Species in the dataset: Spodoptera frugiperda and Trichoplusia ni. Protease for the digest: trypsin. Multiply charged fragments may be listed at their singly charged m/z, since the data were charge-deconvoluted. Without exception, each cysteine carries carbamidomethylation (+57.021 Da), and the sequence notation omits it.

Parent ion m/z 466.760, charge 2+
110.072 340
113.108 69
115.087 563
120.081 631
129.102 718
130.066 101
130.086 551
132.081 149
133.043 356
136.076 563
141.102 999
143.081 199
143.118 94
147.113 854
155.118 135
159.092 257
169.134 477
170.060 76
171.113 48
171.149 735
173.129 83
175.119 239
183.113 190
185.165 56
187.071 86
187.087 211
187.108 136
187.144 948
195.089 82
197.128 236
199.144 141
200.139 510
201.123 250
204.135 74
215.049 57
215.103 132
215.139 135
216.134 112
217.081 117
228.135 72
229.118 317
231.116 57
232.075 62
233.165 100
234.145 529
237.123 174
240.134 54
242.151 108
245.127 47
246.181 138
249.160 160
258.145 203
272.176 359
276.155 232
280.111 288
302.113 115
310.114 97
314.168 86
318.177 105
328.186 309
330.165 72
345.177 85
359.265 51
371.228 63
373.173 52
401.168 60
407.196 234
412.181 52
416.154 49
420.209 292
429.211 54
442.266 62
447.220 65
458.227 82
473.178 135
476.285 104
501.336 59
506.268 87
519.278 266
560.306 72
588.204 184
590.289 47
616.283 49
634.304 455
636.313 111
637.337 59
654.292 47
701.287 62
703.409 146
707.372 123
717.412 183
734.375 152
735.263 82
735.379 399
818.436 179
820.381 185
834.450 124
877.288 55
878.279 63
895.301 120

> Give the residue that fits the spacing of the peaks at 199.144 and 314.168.
The interval measures 115.024 and matches aspartate (D), residue mass 115.027.

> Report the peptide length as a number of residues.
Length: 8 residues.

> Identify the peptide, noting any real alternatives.
VVDIVMEK, confident, 99%

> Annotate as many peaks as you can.
- 129.102: y1-H2O
- 130.086: y1-NH3
- 147.113: y1
- 171.149: a2
- 199.144: b2
- 258.145: y2-H2O
- 276.155: y2
- 314.168: b3
- 407.196: y3
- 506.268: y4
- 734.375: y6